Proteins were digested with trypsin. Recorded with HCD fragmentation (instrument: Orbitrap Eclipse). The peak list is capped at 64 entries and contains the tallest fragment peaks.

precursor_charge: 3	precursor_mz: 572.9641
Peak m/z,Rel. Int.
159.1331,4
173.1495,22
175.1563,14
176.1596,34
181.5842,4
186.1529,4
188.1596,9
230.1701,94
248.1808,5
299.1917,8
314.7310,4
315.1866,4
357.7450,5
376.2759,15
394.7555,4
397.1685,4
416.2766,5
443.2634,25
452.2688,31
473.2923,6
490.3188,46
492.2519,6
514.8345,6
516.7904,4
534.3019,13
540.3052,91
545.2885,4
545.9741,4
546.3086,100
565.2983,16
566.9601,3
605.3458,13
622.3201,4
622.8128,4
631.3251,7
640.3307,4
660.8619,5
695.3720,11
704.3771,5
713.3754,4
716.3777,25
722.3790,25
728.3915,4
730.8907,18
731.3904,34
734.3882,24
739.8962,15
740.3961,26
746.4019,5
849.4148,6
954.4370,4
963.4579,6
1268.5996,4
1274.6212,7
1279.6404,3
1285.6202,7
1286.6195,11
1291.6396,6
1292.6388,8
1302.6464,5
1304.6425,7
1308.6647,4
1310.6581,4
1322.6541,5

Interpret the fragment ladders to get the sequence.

A neutral mass of 1715.870 Da follows from the precursor at m/z 572.9641 with charge 3+.

We read the y series from the C-terminus, starting from water plus a proton (19.018):
y1 376.2759: +357.2581 = K(+229.16)
y2 490.3188: +114.0429 = N
y3 605.3458: +115.0270 = D
y4 734.3882: +129.0424 = E
y5 849.4148: +115.0266 = D
y6 963.4579: +114.0431 = N
The gap from the last y ion to the whole peptide (MH+) is 753.42, which corresponds to an open gap

From these steps alone: <753.42>NDEDNK[TMT6plex].

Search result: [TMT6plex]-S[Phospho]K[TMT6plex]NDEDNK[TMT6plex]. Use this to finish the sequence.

Gap 753.42 -> [TMT6plex]-S[Phospho]K[TMT6plex] (753.419)
Peptide mass: 1715.870 Da (calculated).

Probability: 99%
Peak identities: [(230.1701, "whole tag"), (376.2759, "y1"), (397.1685, "b1"), (443.2634, "b4-H3PO4^2+"), (473.2923, "y2-NH3"), (490.3188, "y2"), (492.2519, "b4^2+"), (540.3052, "precursor-H3PO4^3+"), (565.2983, "b6-H3PO4^2+"), (566.9601, "precursor-H2O^3+"), (605.3458, "y3"), (622.3201, "b7-H3PO4^2+"), (660.8619, "y7^2+"), (716.3777, "y4-H2O"), (734.3882, "y4"), (849.4148, "y5"), (963.4579, "y6")]